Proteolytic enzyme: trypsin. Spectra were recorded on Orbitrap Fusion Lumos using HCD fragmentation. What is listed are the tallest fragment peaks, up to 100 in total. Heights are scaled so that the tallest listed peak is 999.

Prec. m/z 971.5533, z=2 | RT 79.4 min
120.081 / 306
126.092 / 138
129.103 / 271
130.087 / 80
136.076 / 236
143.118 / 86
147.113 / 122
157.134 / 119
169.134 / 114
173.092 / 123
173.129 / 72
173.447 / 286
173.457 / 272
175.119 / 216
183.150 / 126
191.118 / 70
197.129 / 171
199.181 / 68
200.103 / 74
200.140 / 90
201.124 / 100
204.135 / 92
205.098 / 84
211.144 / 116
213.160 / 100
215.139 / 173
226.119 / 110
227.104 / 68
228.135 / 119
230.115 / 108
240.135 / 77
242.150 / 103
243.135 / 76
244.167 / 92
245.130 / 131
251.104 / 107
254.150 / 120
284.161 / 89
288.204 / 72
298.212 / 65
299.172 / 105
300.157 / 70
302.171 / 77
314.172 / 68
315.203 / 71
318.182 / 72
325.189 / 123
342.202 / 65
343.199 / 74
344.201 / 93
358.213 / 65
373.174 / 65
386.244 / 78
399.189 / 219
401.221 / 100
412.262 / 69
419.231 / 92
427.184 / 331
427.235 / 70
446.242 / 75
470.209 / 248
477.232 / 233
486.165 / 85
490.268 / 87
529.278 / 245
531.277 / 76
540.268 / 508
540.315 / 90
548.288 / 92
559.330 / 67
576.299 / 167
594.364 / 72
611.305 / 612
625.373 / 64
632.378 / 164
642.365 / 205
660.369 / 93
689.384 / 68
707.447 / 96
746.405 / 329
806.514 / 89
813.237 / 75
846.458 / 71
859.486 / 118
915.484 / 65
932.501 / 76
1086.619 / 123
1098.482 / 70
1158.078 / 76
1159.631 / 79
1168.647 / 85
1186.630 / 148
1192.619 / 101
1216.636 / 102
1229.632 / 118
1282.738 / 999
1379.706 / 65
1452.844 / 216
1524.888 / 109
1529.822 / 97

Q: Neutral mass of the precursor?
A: 1941.092 Da [(m/z − 1.00728) × 2].

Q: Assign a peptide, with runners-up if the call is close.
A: FGLTAGLPVNLLGLVGTDGK (secure, 99%)

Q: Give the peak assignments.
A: 120.081 (imm(F)); 129.103 (y(1)-H2O); 130.087 (y(1)-NH3); 147.113 (y(1)); 204.135 (y(2)); 205.098 (b(2)); 230.115 (internal TAG); 242.150 (internal AGL); 318.182 (b(3)); 343.199 (internal GLTA); 373.174 (internal VGTD); 401.221 (b(4)-H2O); 419.231 (b(4)); 477.232 (y(5)); 490.268 (b(5)); 529.278 (b(6)-H2O); 576.299 (y(6)); 594.364 (internal PVNLLG); 632.378 (a(7)); 642.365 (b(7)-H2O); 660.369 (b(7)); 689.384 (y(7)); 746.405 (y(8)); 859.486 (y(9)); 1086.619 (y(11)); 1282.738 (y(13)); 1452.844 (y(15))

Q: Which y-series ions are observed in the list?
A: y1, y2, y5, y6, y7, y8, y9, y11, y13 and y15.

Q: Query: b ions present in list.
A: b2, b3, b4, b5 and b7.

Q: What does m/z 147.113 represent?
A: m/z 147.113 is due to y(1), that is, the last residue (K), charge 1+.